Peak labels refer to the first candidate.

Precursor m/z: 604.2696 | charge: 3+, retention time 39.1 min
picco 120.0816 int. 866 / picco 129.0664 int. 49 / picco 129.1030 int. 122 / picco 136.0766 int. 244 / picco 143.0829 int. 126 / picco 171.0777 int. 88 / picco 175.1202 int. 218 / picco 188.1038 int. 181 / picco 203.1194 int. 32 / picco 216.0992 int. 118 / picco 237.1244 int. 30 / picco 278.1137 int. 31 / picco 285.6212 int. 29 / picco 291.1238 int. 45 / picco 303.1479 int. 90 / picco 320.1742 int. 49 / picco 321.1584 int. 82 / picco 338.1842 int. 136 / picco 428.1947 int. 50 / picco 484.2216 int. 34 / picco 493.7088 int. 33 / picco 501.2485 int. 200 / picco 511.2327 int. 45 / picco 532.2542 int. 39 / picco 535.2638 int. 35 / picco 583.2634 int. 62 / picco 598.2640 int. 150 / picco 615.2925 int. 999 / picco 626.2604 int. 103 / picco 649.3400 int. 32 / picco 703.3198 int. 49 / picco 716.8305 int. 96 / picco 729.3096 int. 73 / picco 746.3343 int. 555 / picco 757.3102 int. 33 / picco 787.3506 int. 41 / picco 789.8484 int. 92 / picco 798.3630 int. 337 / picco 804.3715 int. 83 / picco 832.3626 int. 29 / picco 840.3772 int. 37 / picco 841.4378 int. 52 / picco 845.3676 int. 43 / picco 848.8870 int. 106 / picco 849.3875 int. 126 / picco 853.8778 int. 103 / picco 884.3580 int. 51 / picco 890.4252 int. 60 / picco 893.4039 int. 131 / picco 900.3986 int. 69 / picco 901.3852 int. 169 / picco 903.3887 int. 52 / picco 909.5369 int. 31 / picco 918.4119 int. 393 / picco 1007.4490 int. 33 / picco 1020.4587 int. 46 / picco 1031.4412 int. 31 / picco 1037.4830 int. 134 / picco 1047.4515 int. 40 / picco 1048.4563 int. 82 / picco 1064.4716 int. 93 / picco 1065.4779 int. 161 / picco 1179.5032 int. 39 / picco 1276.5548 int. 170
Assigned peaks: y1+ = 175.1202, y2+ = 338.1842, y3+ = 501.2485, y4+ = 615.2925, y5+ = 746.3343, y6+ = 893.4039, y7+ = 1007.4490, y8+ = 1064.4716, y9+ = 1179.5032, y10+ = 1276.5548, y11++ = 716.8305, y12++ = 798.3630, y13++ = 848.8870, b2+ = 216.0992, b4+ = 535.2638, b7+ = 804.3715, b8+ = 918.4119, b9+ = 1065.4779, y2-H2O+ = 320.1742, y2-NH3+ = 321.1584, y3-NH3+ = 484.2216, y5-NH3+ = 729.3096, y12-NH3++ = 789.8484, y13-NH3++ = 840.3772, b8-H2O+ = 900.3986, b8-NH3+ = 901.3852, b9-NH3+ = 1048.4563, a2+ = 188.1038, a9+ = 1037.4830, internal NY = 278.1137, internal YRPD = 532.2542, imm. F = 120.0816, imm. Y = 136.0766, y13++ isotope = 849.3875
Potential peptides:
- NTYRPDGNFMNYYR, 99%
Modified residues: none
Elemental formula: C80H111N23O24S
Monoisotopic mass: 1809.7893 Da
Cleavages seen: 13 of 13
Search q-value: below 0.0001
Order taken from the database: none

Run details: The digesting enzyme was trypsin. The mass spectrometer used was Orbitrap Exploris 480, with HCD as the fragmentation method.